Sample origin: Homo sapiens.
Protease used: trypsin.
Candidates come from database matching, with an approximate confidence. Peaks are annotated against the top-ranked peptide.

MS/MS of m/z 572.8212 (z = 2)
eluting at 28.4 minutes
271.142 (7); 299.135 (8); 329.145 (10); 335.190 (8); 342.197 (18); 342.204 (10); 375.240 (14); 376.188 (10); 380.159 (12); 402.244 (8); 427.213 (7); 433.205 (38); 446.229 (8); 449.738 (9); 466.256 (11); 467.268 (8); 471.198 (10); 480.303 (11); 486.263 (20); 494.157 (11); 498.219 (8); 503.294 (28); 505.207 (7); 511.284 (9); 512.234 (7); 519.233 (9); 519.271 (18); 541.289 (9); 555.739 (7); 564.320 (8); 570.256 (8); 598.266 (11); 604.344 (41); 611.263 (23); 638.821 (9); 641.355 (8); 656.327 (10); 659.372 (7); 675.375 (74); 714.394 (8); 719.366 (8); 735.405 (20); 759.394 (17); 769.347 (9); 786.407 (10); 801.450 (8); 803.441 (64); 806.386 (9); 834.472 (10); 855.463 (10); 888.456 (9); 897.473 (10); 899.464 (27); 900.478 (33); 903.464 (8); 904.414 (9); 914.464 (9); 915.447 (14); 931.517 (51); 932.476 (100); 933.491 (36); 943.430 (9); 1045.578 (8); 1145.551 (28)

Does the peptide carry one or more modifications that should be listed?
None to report.

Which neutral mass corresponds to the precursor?
The expression (m/z − 1.00728) × 2 evaluates to 1143.628 Da.

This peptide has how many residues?
10 residues.

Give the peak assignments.
375.240: y(3)
503.294: y(4)
604.344: y(5)
675.375: y(6)
803.441: y(7)
932.476: y(8)
1045.578: y(9)
342.204: b(3)
541.289: b(5)
486.263: y(4)-NH3
786.407: y(7)-NH3
914.464: y(8)-H2O
915.447: y(8)-NH3
329.145: internal EQA

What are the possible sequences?
VLEQATQSLR
Confidence: firm
Next best: n/a

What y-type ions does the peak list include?
y3, y4, y5, y6, y7, y8 and y9.

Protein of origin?
Dymeclin (DYM, Q7RTS9), residues 499 to 508.

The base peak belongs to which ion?
Ion y(8) is the peak at m/z 932.476: the last 8 residues (EQATQSLR), charge 1+.

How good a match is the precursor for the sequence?
Calc. m/z 572.8197, error +2.7 ppm.